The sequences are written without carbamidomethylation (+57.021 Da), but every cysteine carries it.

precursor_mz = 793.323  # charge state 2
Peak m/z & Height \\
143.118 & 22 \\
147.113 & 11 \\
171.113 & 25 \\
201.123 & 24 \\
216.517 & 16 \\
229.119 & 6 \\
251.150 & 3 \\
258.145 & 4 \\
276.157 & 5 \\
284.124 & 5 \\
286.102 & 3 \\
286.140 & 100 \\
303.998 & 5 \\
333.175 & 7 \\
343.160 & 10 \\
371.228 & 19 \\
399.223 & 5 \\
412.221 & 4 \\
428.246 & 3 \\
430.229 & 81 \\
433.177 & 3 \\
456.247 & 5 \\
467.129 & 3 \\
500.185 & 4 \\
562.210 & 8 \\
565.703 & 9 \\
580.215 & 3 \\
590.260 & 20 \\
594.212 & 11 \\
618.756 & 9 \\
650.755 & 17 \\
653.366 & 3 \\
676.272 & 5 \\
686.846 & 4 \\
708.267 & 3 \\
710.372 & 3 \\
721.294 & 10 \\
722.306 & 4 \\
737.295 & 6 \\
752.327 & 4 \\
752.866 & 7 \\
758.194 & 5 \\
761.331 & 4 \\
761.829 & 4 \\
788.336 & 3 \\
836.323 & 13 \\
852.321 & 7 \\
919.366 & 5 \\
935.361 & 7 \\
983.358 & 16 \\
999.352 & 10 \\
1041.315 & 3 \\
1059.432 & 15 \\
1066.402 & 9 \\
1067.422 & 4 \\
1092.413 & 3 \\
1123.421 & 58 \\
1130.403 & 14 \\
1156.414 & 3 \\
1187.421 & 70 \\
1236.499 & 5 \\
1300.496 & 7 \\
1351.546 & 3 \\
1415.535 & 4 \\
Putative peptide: GLDIGM[Oxidation]M[Oxidation]DMCPGEK, very low; or GLDIGMM[Oxidation]DM[Oxidation]CPGEK, very low; or GLDIGM[Oxidation]MDM[Oxidation]CPGEK, very low
These differ only in where the modification sits.
Protein: peptidylprolyl isomerase (FKBP7, F6RD06); Location: 95-108; Organism: Bos taurus
Peaks accounted for (first sequence): a2 (143.118), y1 (147.113), b2 (171.113), internal LD-CO (201.123), internal LD (229.119), a3 (258.145), y2 (276.157), internal PGE (284.124), b3 (286.140), y3 (333.175), a4 (371.228), b4 (399.223), y4-H2O (412.221), y4 (430.229), internal DIGM[Oxidation] (433.177), b5 (456.247), internal GM[Oxidation]M[Oxidation]D (467.129), y10-CH4SO(2+) (562.210), y9(2+) (565.703), y5 (590.260), y10(2+) (594.212), y11-CH4SO(2+) (618.756), y11(2+) (650.755), y12-CH4SO(2+) (676.272), y12(2+) (708.267), y6 (721.294), y7 (836.323), y8-CH4SO (919.366), y8 (983.358), y9-CH4SO (1066.402), b10-CH4SO (1092.413), y10-CH4SO (1123.421), y9 (1130.403), b10 (1156.414), y10 (1187.421), y11-CH4SO (1236.499), y11 (1300.496), y12 (1415.535)

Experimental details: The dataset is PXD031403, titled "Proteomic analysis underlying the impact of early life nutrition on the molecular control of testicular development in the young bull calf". The specimen is from Bos taurus. Sample details: material: testes parenchyma. Proteins were cut into peptides with trypsin. These are HCD spectra acquired on Q Exactive.